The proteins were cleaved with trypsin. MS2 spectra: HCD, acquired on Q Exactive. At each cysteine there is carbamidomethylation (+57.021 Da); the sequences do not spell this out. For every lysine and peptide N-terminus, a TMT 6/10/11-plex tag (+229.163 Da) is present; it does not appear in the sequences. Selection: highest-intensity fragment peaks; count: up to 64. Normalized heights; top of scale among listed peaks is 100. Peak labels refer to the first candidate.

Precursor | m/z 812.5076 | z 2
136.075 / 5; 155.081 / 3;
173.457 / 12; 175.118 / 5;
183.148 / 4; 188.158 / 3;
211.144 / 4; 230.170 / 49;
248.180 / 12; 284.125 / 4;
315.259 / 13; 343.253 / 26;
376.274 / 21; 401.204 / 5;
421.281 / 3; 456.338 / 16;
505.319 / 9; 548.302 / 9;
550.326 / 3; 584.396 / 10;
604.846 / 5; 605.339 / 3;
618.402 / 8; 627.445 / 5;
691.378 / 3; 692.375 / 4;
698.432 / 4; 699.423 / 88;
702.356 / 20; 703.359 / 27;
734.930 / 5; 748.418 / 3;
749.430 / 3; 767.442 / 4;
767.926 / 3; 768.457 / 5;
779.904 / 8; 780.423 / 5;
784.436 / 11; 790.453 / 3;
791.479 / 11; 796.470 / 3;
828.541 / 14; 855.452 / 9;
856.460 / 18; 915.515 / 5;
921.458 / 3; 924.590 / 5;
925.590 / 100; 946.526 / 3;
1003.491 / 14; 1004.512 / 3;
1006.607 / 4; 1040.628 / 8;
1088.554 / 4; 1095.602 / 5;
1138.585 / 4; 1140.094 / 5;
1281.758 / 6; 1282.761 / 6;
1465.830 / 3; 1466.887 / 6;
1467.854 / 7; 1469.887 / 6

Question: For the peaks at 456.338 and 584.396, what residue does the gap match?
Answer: Difference 128.058, in line with glutamine (Q) (residue mass 128.059).

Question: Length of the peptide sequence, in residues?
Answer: Length: 10 residues.

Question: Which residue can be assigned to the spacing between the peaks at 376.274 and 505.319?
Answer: Between the peaks lies a gap of 129.045, matching glutamate (E), for which the residue mass is 129.043.

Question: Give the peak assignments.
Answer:
m/z 376.274: y1
m/z 505.319: y2
m/z 618.402: y3
m/z 828.541: y5
m/z 925.590: y6
m/z 1040.628: y7
m/z 1281.758: y9
m/z 343.253: b1
m/z 456.338: b2
m/z 584.396: b3
m/z 699.423: b4
m/z 796.470: b5
m/z 1006.607: b7
m/z 315.259: a1
m/z 183.148: int. PL-CO
m/z 211.144: int. PL
m/z 421.281: int. PPLI
m/z 550.326: int. PPLIE
m/z 230.170: whole tag
m/z 1282.761: y9 iso1

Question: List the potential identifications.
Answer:
1) ILQDPPLIEK - 99%